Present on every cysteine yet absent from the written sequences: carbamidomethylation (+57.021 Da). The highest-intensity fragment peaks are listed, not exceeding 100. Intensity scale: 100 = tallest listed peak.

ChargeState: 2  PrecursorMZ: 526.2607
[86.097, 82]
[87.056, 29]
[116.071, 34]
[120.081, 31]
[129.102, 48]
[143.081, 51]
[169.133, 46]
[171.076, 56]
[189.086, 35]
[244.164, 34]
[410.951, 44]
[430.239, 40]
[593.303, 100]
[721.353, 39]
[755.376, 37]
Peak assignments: 171.076 = b2-H2O+; 189.086 = b2+; 430.239 = y4+; 593.303 = y5+; 721.353 = y6+
Candidate: STAAQYASPR (prob. 0.90)
Modified residues: none
Molecular formula: C44H70N14O16
Theoretical neutral mass: 1050.5094 Da
Bonds covered: 4 of 9
Order not fixed by the main ion series: S1-T2, A7-R10

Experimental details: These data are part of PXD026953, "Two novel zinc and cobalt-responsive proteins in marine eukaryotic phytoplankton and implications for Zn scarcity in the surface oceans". Sample details: organism: Thalassiosira pseudonana; strain: CCMP1335; material: whole cells; treatment: zinc added (no cobalt); time: log phase; medium: EDTA-buffered trace metal seawater medium. Digest: trypsin. Tandem mass spectra were obtained on Q Exactive.